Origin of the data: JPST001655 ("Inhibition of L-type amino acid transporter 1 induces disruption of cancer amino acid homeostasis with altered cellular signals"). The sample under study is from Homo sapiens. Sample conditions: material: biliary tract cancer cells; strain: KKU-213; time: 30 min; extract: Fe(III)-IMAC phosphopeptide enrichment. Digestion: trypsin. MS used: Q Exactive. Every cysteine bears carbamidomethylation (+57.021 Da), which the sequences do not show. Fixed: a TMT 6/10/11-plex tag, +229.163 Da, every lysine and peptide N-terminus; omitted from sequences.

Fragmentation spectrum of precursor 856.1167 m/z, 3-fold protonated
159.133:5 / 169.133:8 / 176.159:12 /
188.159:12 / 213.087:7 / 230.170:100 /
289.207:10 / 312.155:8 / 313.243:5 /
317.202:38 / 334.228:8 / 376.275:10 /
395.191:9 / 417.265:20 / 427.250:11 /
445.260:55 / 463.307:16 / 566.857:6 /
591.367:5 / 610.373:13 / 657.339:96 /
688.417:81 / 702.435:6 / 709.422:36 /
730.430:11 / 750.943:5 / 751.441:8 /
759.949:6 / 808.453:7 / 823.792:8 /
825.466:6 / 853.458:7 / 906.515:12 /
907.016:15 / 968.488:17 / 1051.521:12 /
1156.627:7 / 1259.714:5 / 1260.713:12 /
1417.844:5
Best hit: SQPDPVDT(+79.97)PTSSKPQSK - 0.99
Calculated mass: 2565.3296 Da
Precursor error: -0.5 ppm
Share of listed intensity explained: 86%
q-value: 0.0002
Protein's organism: Homo sapiens
Stretches of unproven order: P3-D4, P5-V6, P9-T10, S12-K13
Peaks accounted for: {"230.17": "whole tag", "657.34": "b4", "688.42": "y4", "445.26": "b2", "317.20": "b1", "709.42": "y9++", "417.27": "a2", "968.49": "b7", "463.31": "y2", "907.02": "y13-H3PO4++ M+1", "610.37": "y7++", "906.52": "y13-H3PO4++", "1051.52": "b8-H3PO4", "427.25": "b2-H2O", "730.43": "PTSSK internal", "376.28": "y1", "289.21": "a1", "751.44": "y10-H3PO4++ M+1", "312.16": "DPV internal", "808.45": "y11-H3PO4++", "213.09": "PD internal", "853.46": "b6", "825.47": "a6", "566.86": "y6++", "1417.84": "y9", "750.94": "y10-H3PO4++", "591.37": "y3"}